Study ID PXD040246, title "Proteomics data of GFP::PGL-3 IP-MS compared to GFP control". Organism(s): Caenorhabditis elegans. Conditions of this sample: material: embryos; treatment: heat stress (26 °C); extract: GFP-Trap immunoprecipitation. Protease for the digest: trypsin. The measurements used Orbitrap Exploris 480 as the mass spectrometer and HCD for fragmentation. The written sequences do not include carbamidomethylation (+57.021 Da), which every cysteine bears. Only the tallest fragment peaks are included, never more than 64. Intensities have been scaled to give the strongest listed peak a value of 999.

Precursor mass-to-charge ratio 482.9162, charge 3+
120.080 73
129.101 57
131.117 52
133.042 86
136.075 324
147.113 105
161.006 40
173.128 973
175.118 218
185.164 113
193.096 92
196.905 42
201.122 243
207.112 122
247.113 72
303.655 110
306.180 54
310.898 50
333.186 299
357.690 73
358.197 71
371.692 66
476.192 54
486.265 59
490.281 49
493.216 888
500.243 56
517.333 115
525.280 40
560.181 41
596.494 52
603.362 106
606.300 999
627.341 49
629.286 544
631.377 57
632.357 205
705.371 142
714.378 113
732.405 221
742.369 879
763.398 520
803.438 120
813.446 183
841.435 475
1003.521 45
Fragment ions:
immonium C(cam) 133.042
y1 175.118
a2 201.122
y4^2+ 247.113
y5^2+ 303.655
y3 333.186
b6^2+ 371.692
y4-NH3 476.192
y4 493.216
b4 500.243
y5 606.300
b5 629.286
y6 705.371
a6 714.378
b6 742.369
a7 813.446
b7 841.435
Peptide candidates:
1. DIRDELVLCSAR 99%
Theoretical neutral mass: 1445.7297 Da
Precursor error: -2.0 ppm
Matched intensity: 58%
Cleavages seen: 7 of 11
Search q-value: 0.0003
Protein: NUP160 middle TPR domain-containing protein (npp-6, Q8T8M4)
Protein positions: 1264-1275
Observed mass: 1445.727 Da
Order taken from the database: D1-D4, S10-A11